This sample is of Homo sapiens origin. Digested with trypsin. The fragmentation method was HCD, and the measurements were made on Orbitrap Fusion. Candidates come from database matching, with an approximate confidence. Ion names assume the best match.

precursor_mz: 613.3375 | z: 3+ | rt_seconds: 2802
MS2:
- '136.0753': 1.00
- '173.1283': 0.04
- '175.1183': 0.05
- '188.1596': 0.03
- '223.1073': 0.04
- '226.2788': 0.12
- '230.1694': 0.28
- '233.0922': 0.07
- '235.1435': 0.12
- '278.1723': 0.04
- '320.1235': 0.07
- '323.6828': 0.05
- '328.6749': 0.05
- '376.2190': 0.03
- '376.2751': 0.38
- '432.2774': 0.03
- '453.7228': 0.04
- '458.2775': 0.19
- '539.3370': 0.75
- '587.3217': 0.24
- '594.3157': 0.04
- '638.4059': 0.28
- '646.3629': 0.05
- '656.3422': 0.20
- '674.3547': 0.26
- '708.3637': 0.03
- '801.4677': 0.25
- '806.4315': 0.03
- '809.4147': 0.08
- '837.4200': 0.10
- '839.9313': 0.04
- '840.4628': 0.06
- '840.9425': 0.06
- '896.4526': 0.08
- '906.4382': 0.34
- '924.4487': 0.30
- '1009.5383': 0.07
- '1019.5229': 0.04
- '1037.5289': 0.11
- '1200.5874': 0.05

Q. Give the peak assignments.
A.
m/z 376.28: y1
m/z 539.34: y2
m/z 638.41: y3
m/z 801.47: y4
m/z 458.28: b1
m/z 587.32: b2
m/z 674.35: b3
m/z 837.42: b4
m/z 924.45: b5
m/z 1037.53: b6
m/z 1200.59: b7
m/z 656.34: b3-H2O
m/z 328.67: b3-H2O++
m/z 906.44: b5-H2O
m/z 453.72: b5-H2O++
m/z 1019.52: b6-H2O
m/z 646.36: a3
m/z 896.45: a5
m/z 1009.54: a6
m/z 376.22: internal IYV
m/z 136.08: immonium Y
m/z 230.17: whole tag

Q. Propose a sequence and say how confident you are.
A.
* [TMT6plex]-K[Succinyl]ESYSIYVYK[TMT6plex] 0.90

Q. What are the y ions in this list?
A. y1, y2, y3 and y4.

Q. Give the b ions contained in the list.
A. b1, b2, b3, b4, b5, b6 and b7.

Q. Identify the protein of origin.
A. Histone H2B type 3-B (H2BC26, Q8N257), residues 35 to 44 (not unique: other genes encoding it, 6).